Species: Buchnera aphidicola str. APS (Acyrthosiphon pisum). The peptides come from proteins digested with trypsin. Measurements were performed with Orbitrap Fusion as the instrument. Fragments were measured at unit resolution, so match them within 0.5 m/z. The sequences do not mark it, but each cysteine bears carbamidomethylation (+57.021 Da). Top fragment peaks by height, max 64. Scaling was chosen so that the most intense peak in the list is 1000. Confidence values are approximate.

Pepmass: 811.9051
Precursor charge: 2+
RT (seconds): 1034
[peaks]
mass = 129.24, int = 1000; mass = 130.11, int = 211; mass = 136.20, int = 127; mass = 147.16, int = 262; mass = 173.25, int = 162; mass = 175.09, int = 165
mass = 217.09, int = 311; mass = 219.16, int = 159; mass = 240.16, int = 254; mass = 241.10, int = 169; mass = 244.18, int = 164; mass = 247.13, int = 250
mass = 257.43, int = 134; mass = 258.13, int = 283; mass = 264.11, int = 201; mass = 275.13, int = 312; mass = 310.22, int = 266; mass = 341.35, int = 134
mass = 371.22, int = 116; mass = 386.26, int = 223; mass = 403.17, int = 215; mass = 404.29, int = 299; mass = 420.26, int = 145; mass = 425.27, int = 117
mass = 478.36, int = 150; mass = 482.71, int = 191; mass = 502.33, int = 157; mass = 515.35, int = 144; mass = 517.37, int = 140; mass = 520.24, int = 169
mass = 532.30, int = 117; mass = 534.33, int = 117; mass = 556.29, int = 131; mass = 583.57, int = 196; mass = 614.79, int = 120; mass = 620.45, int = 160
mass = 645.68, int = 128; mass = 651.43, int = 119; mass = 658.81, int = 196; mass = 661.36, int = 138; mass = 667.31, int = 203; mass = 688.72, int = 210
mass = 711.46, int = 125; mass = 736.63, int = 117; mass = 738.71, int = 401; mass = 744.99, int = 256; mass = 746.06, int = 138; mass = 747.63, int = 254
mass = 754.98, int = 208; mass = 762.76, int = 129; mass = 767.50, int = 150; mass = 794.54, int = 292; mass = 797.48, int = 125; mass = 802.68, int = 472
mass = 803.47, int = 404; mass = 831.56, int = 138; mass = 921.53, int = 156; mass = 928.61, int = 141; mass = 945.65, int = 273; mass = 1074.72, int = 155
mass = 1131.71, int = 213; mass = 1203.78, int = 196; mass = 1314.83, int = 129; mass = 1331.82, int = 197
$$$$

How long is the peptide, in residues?
13 residues.

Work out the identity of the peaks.
y1-H2O at 129.24, immonium Y at 136.20, y1 at 147.16, y2-NH3 at 258.13, a2 at 264.11, y2 at 275.13, y3-H2O at 386.26, b3-NH3 at 403.17, y3 at 404.29, b3 at 420.26, y4 at 517.37, b4-NH3 at 532.30, b5-NH3 at 661.36, b12²⁺ or y12-H2O²⁺ at 738.71, p-H2O²⁺ at 802.68, y7 at 831.56, y8-NH3 at 928.61, y8 at 945.65, y9 at 1074.72, y10 at 1203.78, y11 at 1331.82

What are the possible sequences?
1. QYQEENSNILEKK: 99%

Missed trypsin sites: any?
The count is 1, after K12.